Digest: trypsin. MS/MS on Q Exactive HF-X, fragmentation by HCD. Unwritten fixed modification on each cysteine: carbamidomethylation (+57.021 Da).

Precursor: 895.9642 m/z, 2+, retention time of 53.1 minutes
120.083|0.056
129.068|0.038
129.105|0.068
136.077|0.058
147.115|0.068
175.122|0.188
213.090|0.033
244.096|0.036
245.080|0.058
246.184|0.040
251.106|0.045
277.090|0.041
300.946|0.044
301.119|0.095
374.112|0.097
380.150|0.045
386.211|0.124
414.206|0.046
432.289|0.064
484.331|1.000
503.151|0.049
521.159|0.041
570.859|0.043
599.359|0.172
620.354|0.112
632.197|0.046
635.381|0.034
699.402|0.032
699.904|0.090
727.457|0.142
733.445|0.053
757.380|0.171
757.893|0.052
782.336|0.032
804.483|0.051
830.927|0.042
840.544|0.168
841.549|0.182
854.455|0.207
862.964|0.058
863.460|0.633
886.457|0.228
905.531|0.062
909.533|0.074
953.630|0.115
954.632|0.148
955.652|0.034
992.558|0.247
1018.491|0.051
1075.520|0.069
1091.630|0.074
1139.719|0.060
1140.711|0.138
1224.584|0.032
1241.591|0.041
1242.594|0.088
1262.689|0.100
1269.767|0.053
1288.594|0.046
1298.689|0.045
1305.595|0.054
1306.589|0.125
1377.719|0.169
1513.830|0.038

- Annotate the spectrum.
  147.115 y1 | 246.184 y2 | 432.289 y4 | 620.354 y6 | 733.445 y7 | 804.483 y8 | 905.531 y9 | 992.558 y10 | 1091.630 y11 | 1262.689 y13 | 1377.719 y14 | 129.068 b2 | 244.096 b3 | 301.119 b4 | 414.206 b5 | 129.105 y1-H2O | 782.336 b9-NH3 | 386.211 a5

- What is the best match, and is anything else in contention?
  GAN[+0.9840]GIDGNVSTALGMSVVK, probability 0.98

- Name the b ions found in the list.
  b2, b3, b4 and b5.

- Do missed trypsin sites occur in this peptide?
  Missed cleavages: none.

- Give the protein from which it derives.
  2-succinyl-5-enolpyruvyl-6-hydroxy-3-cyclohexene-1-carboxylate synthase (menD, A0A1D2LSD9, Brochothrix thermosphacta), residues 432 to 450.